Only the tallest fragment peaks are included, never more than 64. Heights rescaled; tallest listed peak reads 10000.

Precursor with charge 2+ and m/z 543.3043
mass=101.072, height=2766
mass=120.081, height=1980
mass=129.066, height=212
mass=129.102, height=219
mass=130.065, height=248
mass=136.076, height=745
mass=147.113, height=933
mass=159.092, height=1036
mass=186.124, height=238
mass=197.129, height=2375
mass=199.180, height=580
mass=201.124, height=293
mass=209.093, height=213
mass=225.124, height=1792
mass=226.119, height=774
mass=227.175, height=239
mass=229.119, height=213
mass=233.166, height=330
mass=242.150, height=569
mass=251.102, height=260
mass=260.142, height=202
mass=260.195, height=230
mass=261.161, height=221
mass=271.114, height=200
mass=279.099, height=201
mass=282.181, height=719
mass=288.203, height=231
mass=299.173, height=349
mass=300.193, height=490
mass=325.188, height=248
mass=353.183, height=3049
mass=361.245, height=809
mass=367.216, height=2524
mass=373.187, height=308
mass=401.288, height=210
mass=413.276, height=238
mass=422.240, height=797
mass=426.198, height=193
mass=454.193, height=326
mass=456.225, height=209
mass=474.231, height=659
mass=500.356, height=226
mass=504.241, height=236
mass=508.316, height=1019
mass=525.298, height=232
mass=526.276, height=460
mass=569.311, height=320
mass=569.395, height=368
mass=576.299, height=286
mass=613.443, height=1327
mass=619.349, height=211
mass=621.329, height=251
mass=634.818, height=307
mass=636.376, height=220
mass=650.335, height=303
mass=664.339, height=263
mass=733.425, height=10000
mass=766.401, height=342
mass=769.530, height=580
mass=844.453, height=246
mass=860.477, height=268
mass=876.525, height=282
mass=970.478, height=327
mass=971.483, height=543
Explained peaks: 147.113 is y1, 260.195 is y2, 361.245 is y3, 508.316 is y4, 636.376 is y5, 733.425 is y6, 367.216 is y6(2+), 225.124 is b2, 353.183 is b3, 129.102 is y1-H2O, 619.349 is y5-NH3, 844.453 is y7-NH3, 422.240 is y7-H2O(2+), 197.129 is a2, 325.188 is a3, 226.119 is int. QP, 242.150 is int. LQ, 373.187 is int. PQF, 101.072 is Imm-Q, 120.081 is Imm-F
Possible sequences:
1. [-17.0265]-QLQPQFTLK (near certain)
PTMs: cyclisation to pyroglutamate on the N-terminus
Monoisotopic mass: 1084.5917 Da
Intensity explained: 66%
Backbone bonds with an ion: 7 of 8
Stretches of unproven order: Q1-L2

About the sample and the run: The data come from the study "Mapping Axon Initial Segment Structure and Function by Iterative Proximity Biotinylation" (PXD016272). Organism of origin: Rattus norvegicus. Sample conditions: strain: Sprague-Dawley; material: primary hippocampal neurons; extract: streptavidin pull-down of biotinylated proteins. The enzyme used for digestion was trypsin. Method used for fragmentation: HCD.